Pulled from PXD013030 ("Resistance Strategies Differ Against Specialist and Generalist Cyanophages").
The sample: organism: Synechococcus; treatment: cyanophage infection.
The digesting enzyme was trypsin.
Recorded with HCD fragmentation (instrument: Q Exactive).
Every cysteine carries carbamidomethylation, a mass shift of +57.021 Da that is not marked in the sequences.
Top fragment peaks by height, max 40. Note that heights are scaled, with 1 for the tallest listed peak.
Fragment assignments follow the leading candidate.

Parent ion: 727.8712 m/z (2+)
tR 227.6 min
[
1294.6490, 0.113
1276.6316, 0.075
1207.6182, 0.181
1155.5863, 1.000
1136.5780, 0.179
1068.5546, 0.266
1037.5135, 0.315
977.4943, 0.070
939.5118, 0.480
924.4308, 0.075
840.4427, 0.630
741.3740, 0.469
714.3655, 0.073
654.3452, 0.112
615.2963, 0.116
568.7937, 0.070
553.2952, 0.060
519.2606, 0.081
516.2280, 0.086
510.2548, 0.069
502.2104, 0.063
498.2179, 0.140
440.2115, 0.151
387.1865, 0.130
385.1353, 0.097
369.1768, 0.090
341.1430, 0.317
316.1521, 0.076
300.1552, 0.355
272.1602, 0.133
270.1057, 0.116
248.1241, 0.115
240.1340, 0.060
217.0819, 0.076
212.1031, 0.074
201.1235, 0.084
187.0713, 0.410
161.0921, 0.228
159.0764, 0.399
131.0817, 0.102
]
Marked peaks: no assignments
Match: unassigned
Precursor neutral mass: 1453.728 Da